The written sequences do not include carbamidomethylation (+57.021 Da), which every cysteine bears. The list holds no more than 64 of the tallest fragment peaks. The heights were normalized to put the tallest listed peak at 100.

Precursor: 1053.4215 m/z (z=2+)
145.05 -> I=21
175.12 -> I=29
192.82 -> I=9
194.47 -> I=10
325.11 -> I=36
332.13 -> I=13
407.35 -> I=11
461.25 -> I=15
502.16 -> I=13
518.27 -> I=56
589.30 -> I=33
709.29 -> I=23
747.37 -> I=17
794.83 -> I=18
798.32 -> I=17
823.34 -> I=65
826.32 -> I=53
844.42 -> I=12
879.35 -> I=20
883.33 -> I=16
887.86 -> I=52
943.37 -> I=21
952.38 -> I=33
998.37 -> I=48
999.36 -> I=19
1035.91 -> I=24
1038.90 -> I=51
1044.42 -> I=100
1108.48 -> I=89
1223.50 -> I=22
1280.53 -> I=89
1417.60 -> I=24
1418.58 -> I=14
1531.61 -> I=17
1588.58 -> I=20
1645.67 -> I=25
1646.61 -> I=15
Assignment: MAEEGGGGHGDGGSCSAAGSAQR
Confidence: secure, 99%
PTMs: only the fixed ones | Error: -0.1 ppm | Matched intensity: 82% | Backbone bonds with an ion: 14 of 22 | Organism: Mus musculus | Order not shown by the fragments: M1-A2, G12-C15, S16-A17, S20-Q22
What each peak is: prec-H2O(2+) 1044.42, y12 1108.48, y14 1280.53, y19(2+) 823.34, y5 518.27, b9 826.32, y20(2+) 887.86, b11 998.37, y6 589.30, y21(2+) 952.38, y1 175.12, y19 1645.67, y15 1417.60, y15(2+) 709.29, y13 1223.50, y21-H2O(2+) 943.37, b18 1588.58, y20-NH3(2+) 879.35, b11+i 999.36, y18(2+) 794.83, y8 747.37, y17 1531.61, a9 798.32, b10 883.33, y4 461.25, y15+i 1418.58, b3 332.13

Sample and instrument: Sample species: Mus musculus. The sample: strain: E14TG2a embryonic stem cells; material: nuclear extract; genotype: 3xHA-E2F6 expressing; treatment: anti-HA immunoprecipitation. Instrument for these spectra: Q Exactive Plus.